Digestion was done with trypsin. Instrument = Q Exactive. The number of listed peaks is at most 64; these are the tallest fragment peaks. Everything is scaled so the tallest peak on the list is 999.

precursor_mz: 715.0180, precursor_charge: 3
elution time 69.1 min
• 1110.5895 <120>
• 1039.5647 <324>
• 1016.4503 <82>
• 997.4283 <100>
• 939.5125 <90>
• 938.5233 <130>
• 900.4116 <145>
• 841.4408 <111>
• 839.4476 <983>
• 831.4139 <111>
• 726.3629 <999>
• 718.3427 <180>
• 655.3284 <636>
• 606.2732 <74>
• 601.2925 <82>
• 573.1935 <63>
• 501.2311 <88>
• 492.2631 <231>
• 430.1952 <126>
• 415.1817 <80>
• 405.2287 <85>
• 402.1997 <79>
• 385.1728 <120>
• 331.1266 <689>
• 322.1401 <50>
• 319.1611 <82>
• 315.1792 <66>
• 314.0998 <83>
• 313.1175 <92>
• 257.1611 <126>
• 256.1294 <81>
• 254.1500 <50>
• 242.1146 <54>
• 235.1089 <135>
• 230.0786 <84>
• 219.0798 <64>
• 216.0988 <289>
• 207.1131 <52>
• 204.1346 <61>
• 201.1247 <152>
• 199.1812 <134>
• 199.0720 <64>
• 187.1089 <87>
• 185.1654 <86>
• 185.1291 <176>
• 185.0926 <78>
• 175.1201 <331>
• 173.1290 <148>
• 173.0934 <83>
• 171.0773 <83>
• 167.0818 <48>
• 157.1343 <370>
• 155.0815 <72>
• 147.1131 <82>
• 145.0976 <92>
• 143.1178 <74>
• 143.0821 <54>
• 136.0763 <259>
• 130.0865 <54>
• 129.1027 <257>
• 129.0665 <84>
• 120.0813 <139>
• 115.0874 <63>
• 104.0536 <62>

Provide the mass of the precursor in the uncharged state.
Applying (m/z − 1.00728) × 3 yields 2142.032 Da.

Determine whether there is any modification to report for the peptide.
Modifications to report: none.

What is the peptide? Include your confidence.
TNDVAGDGTTTATVLAYSMVR
Confidence: near certain

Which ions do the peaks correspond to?
726.3629 = y6, 839.4476 = y7, 331.1266 = b3, 655.3284 = y5, 157.1343 = int(LA-CO), 175.1201 = y1, 1039.5647 = y9, 216.0988 = b2, 136.0763 = Y immonium, 492.2631 = y4, 185.1291 = int(LA), 201.1247 = int(TV), 173.1290 = int(TV-CO), 235.1089 = int(AY), 938.5233 = y8, 257.1611 = y2-NH3, 430.1952 = b4, 1110.5895 = y10, 313.1175 = b3-H2O, 145.0976 = int(TA-CO), 501.2311 = b5, 405.2287 = y3, 129.0665 = int(AG), 230.0786 = int(ND), 173.0934 = int(TA), 314.0998 = b3-NH3, 319.1611 = y5-H2O++, 402.1997 = a4, 155.0815 = int(TA-H2O), 219.0798 = int(SM), 199.0720 = b2-NH3, 104.0536 = M immonium, 207.1131 = int(AY-CO), 322.1401 = int(AYS)

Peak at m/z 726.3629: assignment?
At m/z 726.3629: y6, corresponding to the last 6 residues (AYSMVR), charge 1+.

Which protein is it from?
Chaperonin GroEL (groL, A0A0B7GQ81, Treponema phagedenis), residues 80 to 100; the same sequence is also encoded elsewhere (other genes: 1).

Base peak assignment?
m/z 726.3629, ion y6, the last 6 residues (AYSMVR), charge 1+.